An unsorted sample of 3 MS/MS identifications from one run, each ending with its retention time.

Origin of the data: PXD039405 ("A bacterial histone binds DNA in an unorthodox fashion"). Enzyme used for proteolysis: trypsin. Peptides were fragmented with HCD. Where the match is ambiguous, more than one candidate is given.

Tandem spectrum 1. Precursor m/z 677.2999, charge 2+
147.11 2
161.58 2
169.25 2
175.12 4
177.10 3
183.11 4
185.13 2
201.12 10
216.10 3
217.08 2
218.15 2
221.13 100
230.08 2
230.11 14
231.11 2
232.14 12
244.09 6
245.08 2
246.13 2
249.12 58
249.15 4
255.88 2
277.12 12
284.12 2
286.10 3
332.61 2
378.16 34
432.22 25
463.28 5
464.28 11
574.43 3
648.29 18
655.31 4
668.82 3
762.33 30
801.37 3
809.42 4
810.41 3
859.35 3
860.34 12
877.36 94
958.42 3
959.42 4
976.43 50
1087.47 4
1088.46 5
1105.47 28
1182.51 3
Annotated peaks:
  221.13 a2
  877.36 y8
  249.12 b2
  976.43 y9
  378.16 b3
  762.33 y7
  1105.47 y10
  432.22 y4
  648.29 y6
  277.12 int. FE
  232.14 y2
  860.34 y8-NH3
  175.12 y1
  859.35 y8-H2O
  958.42 y9-H2O
  216.10 int. NT
  231.11 b2-H2O
  230.08 int. N[Deamidated]N
  217.08 int. TD
Possible sequences:
1) TFEVN[Deamidated]NTDAEGR (0.98)
Recorded at 66.0 min

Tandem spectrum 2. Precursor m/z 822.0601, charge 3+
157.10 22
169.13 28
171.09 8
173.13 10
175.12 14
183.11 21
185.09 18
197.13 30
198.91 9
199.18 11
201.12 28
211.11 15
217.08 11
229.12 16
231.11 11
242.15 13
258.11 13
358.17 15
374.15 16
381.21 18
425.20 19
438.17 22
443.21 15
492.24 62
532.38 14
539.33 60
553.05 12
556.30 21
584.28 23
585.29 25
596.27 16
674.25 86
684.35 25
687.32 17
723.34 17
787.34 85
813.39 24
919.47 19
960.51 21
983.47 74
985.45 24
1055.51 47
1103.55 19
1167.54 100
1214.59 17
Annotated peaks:
  1167.54 y11
  674.25 y6
  787.34 y7
  983.47 y9
  492.24 y9(2+)
  1055.51 b9
  197.13 int. PV
  169.13 int. PV-CO
  201.12 a2
  684.35 b6
  813.39 b7
  584.28 y11(2+)
  438.17 int. GNEH
  157.10 int. PS-CO
  556.30 b5
  425.20 b4-H2O
  1103.55 y11-CH4SO
  919.47 y9-CH4SO
  185.09 int. PS
  381.21 int. PSPV
  723.34 y7-CH4SO
  229.12 b2
  374.15 y3
  211.11 b2-H2O
  443.21 b4
  242.15 int. LQ
  258.11 int. QE
Possible sequences:
1) EVVDLQENQIEPSPVLGNEHAM[Oxidation] (0.98)
Recorded at 112.9 min

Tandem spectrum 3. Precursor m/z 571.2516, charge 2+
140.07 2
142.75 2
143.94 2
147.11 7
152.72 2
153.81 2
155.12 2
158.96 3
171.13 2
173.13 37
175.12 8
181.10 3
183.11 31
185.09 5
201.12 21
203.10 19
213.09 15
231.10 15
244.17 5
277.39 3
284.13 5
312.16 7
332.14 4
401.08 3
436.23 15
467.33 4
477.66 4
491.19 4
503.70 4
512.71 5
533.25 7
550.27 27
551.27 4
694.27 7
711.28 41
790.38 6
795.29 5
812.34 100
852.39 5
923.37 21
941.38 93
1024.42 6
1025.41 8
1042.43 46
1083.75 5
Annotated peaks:
  812.34 y7
  941.38 y8
  1042.43 y9
  711.28 y6
  173.13 a2
  183.11 b2-H2O
  923.37 y8-H2O
  201.12 b2
  203.10 int. TE-CO
  213.09 int. TE-H2O
  231.10 int. TE
  436.23 y4
  1025.41 y9-NH3
  175.12 y1
  312.16 b3-H2O
  694.27 y6-NH3
  1024.42 y9-H2O
  795.29 y7-NH3
  512.71 y9-H2O(2+)
  332.14 int. TET
  551.27 y5
Possible sequences:
1) VTETC[Carbamidomethyl]N[Deamidated]GGFR (0.99)
Recorded at 51.1 min